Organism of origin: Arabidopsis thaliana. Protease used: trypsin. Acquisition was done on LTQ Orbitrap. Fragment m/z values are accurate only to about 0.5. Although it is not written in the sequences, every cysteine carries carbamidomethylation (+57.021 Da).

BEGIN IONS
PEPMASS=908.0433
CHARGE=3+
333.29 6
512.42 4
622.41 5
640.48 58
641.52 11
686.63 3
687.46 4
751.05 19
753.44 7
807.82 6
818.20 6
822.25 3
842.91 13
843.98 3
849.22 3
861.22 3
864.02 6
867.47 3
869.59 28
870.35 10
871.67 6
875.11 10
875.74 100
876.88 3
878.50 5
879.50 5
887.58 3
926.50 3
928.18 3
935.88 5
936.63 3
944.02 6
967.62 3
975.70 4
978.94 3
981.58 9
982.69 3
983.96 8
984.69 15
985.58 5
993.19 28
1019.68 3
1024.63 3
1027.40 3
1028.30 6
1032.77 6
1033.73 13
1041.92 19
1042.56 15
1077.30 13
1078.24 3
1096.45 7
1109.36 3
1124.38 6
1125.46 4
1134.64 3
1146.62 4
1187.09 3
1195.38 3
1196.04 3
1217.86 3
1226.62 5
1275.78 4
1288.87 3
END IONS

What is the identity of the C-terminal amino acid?
Lysine, symbol K.

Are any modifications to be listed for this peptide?
Yes, it is modified: phosphorylation on S4 and phosphorylation on S8.

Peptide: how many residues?
Length: 24 residues.

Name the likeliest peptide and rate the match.
TADS[Phospho]DGES[Phospho]GEIKFEDNNLPPLGEK
Certainty: high

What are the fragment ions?
333.29 = y3 | 622.41 = y6-H2O | 640.48 = y6 | 641.52 = y6+i | 751.05 = y13^2 | 753.44 = y7 | 822.25 = b15-H3PO4^2 | 867.47 = y8 | 875.74 = prec-H3PO4^3 | 981.58 = y9 | 982.69 = y9+i | 983.96 = y17^2 | 993.19 = b18-H3PO4^2 | 1033.73 = b18-NH3^2 | 1077.30 = y19^2 | 1096.45 = y10 | 1109.36 = b10 | 1124.38 = b11-H3PO4 | 1125.46 = b11-H3PO4+i | 1134.64 = y20^2 | 1146.62 = b21-H3PO4^2 | 1226.62 = y22-H3PO4^2 | 1275.78 = y22^2